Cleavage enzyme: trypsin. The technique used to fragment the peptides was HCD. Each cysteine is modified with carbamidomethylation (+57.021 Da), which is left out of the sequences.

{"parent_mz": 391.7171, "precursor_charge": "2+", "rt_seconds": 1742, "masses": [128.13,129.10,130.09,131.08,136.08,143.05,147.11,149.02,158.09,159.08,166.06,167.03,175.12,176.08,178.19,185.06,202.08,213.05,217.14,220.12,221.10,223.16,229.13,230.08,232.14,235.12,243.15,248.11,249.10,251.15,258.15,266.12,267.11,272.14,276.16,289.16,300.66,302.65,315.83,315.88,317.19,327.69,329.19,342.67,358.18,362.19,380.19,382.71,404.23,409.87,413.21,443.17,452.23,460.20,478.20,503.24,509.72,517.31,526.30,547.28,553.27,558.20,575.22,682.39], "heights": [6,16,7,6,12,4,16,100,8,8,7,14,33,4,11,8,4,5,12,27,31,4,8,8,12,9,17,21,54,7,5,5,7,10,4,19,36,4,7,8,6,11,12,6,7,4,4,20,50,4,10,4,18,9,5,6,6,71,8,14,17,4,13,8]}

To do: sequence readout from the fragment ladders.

Precursor m/z = 391.7171, charge = 2+, neutral mass = 781.420 Da.

In the y series, reading runs from the C-terminus and begins at water plus a proton (19.018):
y1 175.12: +156.10 = R
y3 317.19: +142.07 = a mass that would fit A + A
y4 404.23: +87.04 = S
y5 517.31: +113.08 = L/I
Last y ion to whole peptide (MH+): 265.12 = possibly H + Q

From these steps alone: [265.12]LS[142.07]R. Read L as L or I.

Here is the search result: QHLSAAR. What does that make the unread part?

265.12: QH, 265.117 by calculation
142.07: AA, 142.074 by calculation
The peptide's calculated mass is 781.419 Da.

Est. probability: 0.98
Peak identities:
y1-17	158.09
y1	175.12
y2-17	229.13
b2-18	248.11
b2-17	249.10
b2	266.12
y3	317.19
y6^2	327.69
precursor-18^2	382.71
y4	404.23
y5	517.31